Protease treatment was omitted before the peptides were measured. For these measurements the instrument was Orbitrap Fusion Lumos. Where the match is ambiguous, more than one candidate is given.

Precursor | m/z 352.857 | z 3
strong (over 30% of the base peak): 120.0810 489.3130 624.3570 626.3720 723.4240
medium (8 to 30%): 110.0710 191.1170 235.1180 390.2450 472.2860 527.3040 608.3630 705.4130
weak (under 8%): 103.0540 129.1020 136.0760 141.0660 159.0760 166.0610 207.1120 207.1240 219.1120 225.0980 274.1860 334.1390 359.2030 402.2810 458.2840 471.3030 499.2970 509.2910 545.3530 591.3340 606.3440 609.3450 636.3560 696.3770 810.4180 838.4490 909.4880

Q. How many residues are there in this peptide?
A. Its length is 9 residues.

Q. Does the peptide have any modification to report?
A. No.

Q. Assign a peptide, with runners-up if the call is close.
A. {"FADPHSKRV": "99%"}

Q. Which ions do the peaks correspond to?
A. 274.1860 = y2 | 402.2810 = y3 | 489.3130 = y4 | 626.3720 = y5 | 723.4240 = y6 | 838.4490 = y7 | 909.4880 = y8 | 219.1120 = b2 | 334.1390 = b3 | 471.3030 = y4-18 | 472.2860 = y4-17 | 608.3630 = y5-18 | 609.3450 = y5-17 | 705.4130 = y6-18 | 191.1170 = a2 | 207.1240 = internal PH-28 | 225.0980 = internal HS | 235.1180 = internal PH | 509.2910 = internal HSKR | 606.3440 = internal PHSKR | 110.0710 = H immonium | 120.0810 = F immonium